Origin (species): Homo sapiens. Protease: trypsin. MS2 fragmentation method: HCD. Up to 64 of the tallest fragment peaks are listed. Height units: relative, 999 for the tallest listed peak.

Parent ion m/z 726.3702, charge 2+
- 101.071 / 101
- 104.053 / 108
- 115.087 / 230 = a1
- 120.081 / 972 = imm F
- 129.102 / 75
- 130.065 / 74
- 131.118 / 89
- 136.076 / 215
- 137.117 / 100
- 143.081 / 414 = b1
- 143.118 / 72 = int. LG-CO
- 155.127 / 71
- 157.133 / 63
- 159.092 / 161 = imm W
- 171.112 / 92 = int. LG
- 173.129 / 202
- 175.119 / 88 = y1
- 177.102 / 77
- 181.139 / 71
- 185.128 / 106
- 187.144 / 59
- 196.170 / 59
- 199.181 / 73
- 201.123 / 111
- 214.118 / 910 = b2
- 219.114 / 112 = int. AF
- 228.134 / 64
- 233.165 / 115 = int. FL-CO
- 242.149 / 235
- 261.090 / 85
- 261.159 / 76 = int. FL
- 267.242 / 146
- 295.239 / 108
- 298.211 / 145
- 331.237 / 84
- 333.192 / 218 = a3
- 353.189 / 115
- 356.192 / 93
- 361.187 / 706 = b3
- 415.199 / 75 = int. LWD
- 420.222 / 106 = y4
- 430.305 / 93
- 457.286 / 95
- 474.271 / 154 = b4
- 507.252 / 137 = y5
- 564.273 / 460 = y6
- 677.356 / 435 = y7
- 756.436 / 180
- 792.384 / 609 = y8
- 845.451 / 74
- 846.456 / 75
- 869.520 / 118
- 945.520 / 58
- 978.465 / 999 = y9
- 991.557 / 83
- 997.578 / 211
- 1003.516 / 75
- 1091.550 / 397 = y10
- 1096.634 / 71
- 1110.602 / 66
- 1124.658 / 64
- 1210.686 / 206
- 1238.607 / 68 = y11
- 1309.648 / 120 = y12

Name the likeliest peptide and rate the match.
[Carbamyl]-VAFLWDLGSGSTR
Assignment confidence: secure

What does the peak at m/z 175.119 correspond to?
m/z 175.119 is identified as y1, representing the last residue (R), charge 1+.